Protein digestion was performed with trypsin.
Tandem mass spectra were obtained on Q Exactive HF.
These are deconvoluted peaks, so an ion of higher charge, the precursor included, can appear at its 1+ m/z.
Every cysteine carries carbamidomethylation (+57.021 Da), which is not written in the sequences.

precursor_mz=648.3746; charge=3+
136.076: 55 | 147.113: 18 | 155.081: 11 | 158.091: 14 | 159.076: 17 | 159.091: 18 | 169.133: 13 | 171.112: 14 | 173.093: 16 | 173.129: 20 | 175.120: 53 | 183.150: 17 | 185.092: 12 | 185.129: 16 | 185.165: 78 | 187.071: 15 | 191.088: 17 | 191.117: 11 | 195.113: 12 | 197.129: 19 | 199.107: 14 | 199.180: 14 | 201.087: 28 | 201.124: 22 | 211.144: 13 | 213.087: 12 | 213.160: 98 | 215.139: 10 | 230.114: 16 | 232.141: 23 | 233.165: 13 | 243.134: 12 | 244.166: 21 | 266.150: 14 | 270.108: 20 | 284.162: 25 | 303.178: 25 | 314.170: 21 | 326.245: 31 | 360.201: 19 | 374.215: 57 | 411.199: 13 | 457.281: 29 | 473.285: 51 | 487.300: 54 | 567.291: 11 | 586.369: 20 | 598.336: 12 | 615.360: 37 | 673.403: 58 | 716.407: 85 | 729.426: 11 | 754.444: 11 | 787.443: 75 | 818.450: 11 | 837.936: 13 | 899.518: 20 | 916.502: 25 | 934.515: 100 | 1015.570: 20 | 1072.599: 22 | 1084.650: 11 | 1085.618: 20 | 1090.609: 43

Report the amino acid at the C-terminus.
Arginine [R].

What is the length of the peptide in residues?
It contains 21 residues.

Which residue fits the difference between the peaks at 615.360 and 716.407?
Gap 101.047: threonine (T), residue mass 101.048.

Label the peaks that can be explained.
y1 +R 175.120
y2 +G 232.141
y3 +A 303.178
y4 +A 374.215
y5 +L 487.300
y6 +Q 615.360
y7 +T 716.407
y8 +A 787.443
y9 +F 934.515
y11 +GV 1090.609
b2 +VL 213.160
b3 +I 326.245
b9 754.444
y1-NH3 158.091
y6-NH3 598.336
y9-H2O 916.502
y10-H2O 1015.570
y11-H2O 1072.599
a2 185.165
AT-H2O internal 155.081
GT internal 159.076
AT internal 173.093
LA internal 185.129
TQ internal 230.114

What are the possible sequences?
1) VLIVGGTGGVGVFATQLAAGR	very high

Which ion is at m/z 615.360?
The peak at m/z 615.360 is y6: the last 6 residues (QLAAGR), charge 1+.

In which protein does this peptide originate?
Zinc-type alcohol dehydrogenase-like protein (SRIMR7_20335, A0ABY3Z2K5), residues 147 to 167.

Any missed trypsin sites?
It has none.